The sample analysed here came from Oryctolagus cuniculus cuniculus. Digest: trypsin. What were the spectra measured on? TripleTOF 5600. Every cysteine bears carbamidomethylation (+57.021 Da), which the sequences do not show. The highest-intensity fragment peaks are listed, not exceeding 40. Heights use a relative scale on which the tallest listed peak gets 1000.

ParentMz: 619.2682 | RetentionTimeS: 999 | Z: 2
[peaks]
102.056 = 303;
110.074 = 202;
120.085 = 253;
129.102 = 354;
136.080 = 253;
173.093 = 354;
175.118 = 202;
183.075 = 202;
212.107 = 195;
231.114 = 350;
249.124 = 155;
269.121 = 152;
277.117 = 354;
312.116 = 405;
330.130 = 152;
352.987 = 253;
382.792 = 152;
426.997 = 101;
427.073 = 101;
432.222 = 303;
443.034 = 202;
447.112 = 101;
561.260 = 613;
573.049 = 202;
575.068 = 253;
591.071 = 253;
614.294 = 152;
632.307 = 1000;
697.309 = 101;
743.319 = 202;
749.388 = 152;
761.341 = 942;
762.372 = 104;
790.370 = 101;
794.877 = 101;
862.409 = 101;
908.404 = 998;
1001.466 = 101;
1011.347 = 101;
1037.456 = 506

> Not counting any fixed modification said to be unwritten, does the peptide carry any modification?
Negative.

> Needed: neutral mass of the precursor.
From (m/z − 1.00728) × 2 we get 1236.522 Da.

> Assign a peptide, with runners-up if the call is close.
EAEFEAEQER (99%)

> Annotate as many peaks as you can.
175.118 = y1+, 432.222 = y3+, 561.260 = y4+, 632.307 = y5+, 761.341 = y6+, 908.404 = y7+, 1037.456 = y8+, 330.130 = b3+, 614.294 = y5-H2O+, 743.319 = y6-H2O+, 183.075 = b2-H2O+, 312.116 = b3-H2O+, 102.056 = a1+, 173.093 = a2+, 249.124 = EF-CO internal, 277.117 = EF internal

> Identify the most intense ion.
m/z 632.307: y5+, the last 5 residues (AEQER), charge 1+.

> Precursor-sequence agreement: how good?
By calculation the m/z is 619.2702, which means an error of -3.2 ppm.

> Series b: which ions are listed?
b3.